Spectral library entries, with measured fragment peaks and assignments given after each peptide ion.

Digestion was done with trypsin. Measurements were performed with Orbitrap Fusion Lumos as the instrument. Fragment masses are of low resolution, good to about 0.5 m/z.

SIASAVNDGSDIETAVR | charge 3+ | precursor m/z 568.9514
173.20	406	a2
201.26	235	b2
345.23	178	y3
412.37	201	b5-H2O
446.39	540	y4
511.42	174	b6-H2O
516.49	339	?
529.38	172	b6
534.10	202	?
552.26	169	?
557.43	285	?
560.64	202	?
575.39	999	y5
585.49	226	?
587.41	442	?
656.47	218	?
666.89	371	?
688.49	486	y6
705.59	225	?
712.55	191	?
716.55	287	b15²⁺
726.43	213	?
747.46	226	?
750.54	199	?
760.66	209	?
797.59	243	?
803.50	471	y7
807.48	312	?
819.44	251	?
866.46	328	?
890.52	271	y8
912.55	234	?
935.54	237	?
947.55	364	y9
951.49	283	?
954.59	192	?
1017.44	225	b11
1062.54	266	y10
1158.58	242	y11-H2O
1176.57	392	y11
Conf.: very strong, 99%

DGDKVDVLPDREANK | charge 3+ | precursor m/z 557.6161
415.39	92	y7²⁺
428.34	59	?
462.20	51	?
470.48	35	b9²⁺
474.55	42	?
480.94	37	?
484.28	45	?
496.88	145	?
500.56	74	?
505.83	999	?
519.61	193	y14³⁺ or b10-NH3²⁺
521.50	64	y9²⁺
527.39	61	?
537.27	45	?
551.86	114	precursor-H2O³⁺
578.98	72	y10²⁺
606.65	47	?
614.54	56	?
628.21	97	y11²⁺
629.05	48	?
630.33	100	b6
683.26	49	?
692.57	40	y12²⁺
701.42	42	?
705.87	49	b13²⁺
709.22	40	?
711.40	77	?
713.62	36	?
714.62	62	?
718.09	80	?
719.98	53	?
729.39	189	b7
741.02	57	?
750.02	187	y13²⁺
763.03	69	b14²⁺
812.43	103	y7-NH3
826.49	105	?
829.43	259	y7
842.48	43	b8
917.57	54	?
Conf.: very strong, 99%

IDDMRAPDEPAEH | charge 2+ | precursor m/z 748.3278
156.03	249	y1
267.10	92	y2-H2O
285.19	83	y2
453.31	182	y4
530.49	57	?
536.22	99	?
564.28	90	y5-H2O
567.89	48	y10-H2O²⁺
571.12	96	b10²⁺
576.93	268	y10²⁺
582.28	72	y5
631.31	79	b5
634.48	146	y11²⁺
649.37	56	?
669.41	44	?
686.38	50	?
700.38	76	?
702.46	87	b6
709.51	51	?
715.68	123	?
721.64	132	?
739.29	66	precursor-H2O²⁺
739.92	104	?
794.43	78	y7
797.43	55	?
815.40	64	?
865.49	56	y8
868.47	72	?
894.40	64	?
914.44	471	b8
969.49	62	?
997.48	158	?
1015.50	88	a9
1043.47	528	b9
1079.45	77	?
1112.50	72	a10
1183.61	174	a11
1211.59	309	b11
1312.63	300	a12
1340.65	999	b12
Conf.: very strong, 99%

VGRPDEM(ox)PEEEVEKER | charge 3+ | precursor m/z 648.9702
313.34	36	b3
355.24	43	?
401.33	142	b7²⁺
432.37	48	y3
450.93	40	?
459.96	40	y7²⁺
482.45	43	?
514.35	64	b9²⁺
525.35	49	b5
555.02	61	?
561.38	131	y4
564.39	45	?
573.04	273	y9²⁺
579.01	60	b10²⁺
597.08	38	y14³⁺
600.48	45	?
609.62	513	?
616.07	38	y15³⁺
621.97	175	?
623.21	62	?
627.98	999	?
637.04	36	?
643.17	216	?
643.98	89	?
654.29	170	b6
660.39	154	y5
702.39	39	?
737.39	96	?
746.84	184	?
785.24	144	?
789.42	206	y6
801.41	400	b7
885.61	65	?
900.50	59	y7-H2O
918.51	328	y7
1027.48	67	b9
1047.53	87	y8
1092.54	38	?
1144.60	248	y9
1285.60	47	b11
Conf.: very strong, 99%

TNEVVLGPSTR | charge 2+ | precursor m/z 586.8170
199.28	43	b2-NH3
216.24	147	b2
244.19	41	?
328.25	75	b3-NH3
343.32	57	?
345.26	325	b3
399.26	105	?
416.34	55	a4
427.30	97	b4-NH3
442.40	46	y4-H2O
444.27	225	b4
460.37	141	y4
500.36	40	y5-NH3
517.37	681	y5
525.36	47	b5-H2O
526.35	66	b5-NH3
543.37	115	b5
557.46	90	?
564.52	46	?
568.49	39	?
569.37	74	?
577.59	88	?
578.45	43	?
581.76	67	?
630.43	748	y6
639.35	43	b6-NH3
656.42	42	b6
658.42	48	?
687.86	211	?
729.50	999	y7
733.45	48	?
771.42	49	?
787.83	79	?
795.46	42	?
828.55	465	y8
867.50	46	?
945.48	87	?
957.56	428	y9
968.59	74	?
1077.51	39	?
Conf.: very strong, 99%

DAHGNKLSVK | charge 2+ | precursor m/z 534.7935
271.29	80	?
306.20	72	b3-H2O
324.24	163	b3
333.31	86	y3
433.03	120	?
441.92	999	y8²⁺
446.30	76	y4
447.88	232	?
452.90	95	?
459.78	88	?
461.91	110	b9²⁺
465.07	72	?
468.52	69	y9-H2O²⁺
470.65	94	?
473.58	78	?
477.41	278	y9²⁺ or b5-H2O
481.50	71	?
482.44	152	?
484.31	85	?
489.03	74	?
495.15	90	b5
502.41	71	?
507.53	81	?
512.36	85	?
516.51	88	?
517.35	591	?
525.96	672	precursor-H2O²⁺
529.00	82	?
614.67	83	?
631.93	69	?
685.42	69	?
688.46	82	y6
701.27	79	?
718.43	128	b7-H2O
736.48	97	b7
745.48	553	y7
805.43	74	b8-H2O
823.43	128	b8
904.52	142	b9-H2O
922.52	182	b9
Conf.: very strong, 99%